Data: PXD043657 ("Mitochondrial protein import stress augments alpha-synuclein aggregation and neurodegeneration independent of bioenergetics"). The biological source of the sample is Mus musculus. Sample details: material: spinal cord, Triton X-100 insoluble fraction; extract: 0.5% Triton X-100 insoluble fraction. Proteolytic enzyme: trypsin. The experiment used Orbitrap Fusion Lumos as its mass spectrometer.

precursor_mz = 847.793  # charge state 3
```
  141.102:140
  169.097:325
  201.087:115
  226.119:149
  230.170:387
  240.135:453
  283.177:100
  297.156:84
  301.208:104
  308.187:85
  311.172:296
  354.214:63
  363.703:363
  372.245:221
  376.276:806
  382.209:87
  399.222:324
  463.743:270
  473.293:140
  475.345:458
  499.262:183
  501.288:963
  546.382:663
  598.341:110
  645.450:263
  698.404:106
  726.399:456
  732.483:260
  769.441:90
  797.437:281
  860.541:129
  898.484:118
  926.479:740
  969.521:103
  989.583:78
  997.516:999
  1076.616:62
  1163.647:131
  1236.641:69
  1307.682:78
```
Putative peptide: [+229.1629]-AAEPQAEAPAAAASSEQSVAVK[+229.1629]
ID confidence: almost certain, 99%
Could also be: none
Formula: C103[13C]8H183N27[15N]2O38
Share of listed intensity explained: 87%
Bond coverage: 19 of 21
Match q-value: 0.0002
Source protein: Brain acid soluble protein 1 (Basp1, Q91XV3)
Taxon: Mus musculus
Neutral mass: 2540.357 Da
Peptide ends: one end was not made by the enzyme
Residues whose order the peaks leave open: P9-A11
Fragment annotation: y1 +K[+229.1629] (376.28), y2 +V (475.35), y3 +A (546.38), y4 +V (645.45), y5 +S (732.48), y6 +Q (860.54), y7 +E (989.58), y8 +S (1076.62), y9 +S (1163.65), b1 +[+229.1629]-A (301.21), b2 +A (372.25), b3 +E (501.29), b4 +P (598.34), b5 +Q (726.40), b6 +A (797.44), b7 +E (926.48), b8 +A (997.52), b11 +PAA (1236.64), b12 +A (1307.68), a3 (473.29), a5 (698.40), a6 (769.44), a7 (898.48), a8 (969.52), AP-28 internal (141.10), AP internal (169.10), AE internal (201.09), PQ internal (226.12), APA internal (240.14), PQA internal (297.16), APAA internal (311.17), PAAAA internal (382.21), intact tag (230.17)